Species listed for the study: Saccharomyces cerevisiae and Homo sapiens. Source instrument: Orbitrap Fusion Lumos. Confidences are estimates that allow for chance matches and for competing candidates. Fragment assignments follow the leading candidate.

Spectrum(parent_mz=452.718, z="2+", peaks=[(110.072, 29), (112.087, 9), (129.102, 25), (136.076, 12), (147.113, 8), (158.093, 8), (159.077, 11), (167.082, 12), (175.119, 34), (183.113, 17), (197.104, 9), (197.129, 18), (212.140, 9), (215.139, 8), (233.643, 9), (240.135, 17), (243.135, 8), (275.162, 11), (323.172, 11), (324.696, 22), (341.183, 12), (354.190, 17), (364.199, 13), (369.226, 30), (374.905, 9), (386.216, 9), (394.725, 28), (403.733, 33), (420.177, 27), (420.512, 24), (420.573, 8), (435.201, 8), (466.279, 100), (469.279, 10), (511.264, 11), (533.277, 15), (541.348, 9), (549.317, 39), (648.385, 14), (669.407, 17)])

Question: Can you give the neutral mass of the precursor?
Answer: Mass (neutral) 903.421 Da, computed as (m/z − 1.00728) × 2.

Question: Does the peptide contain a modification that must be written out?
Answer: Yes, phosphorylation on T4.

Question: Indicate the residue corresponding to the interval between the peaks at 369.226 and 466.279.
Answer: The gap comes to 97.053. The residue that fits is proline (P), residue mass 97.053.

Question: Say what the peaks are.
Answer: 466.279 is y4, 549.317 is y5-98, 175.119 is y1, 403.733 is precursor-98(2+), 369.226 is y3, 324.696 is y6-98(2+), 240.135 is b3-18, 648.385 is y6-98, 341.183 is b4-98, 275.162 is y5-98(2+), 159.077 is b2, 112.087 is immonium R-17, 233.643 is y4(2+), 158.093 is y1-17

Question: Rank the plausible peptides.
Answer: GTVT[+79.9663]PPPR
Conf.: confident, 99%

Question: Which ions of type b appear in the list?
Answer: b2.

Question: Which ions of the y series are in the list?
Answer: y1, y3 and y4.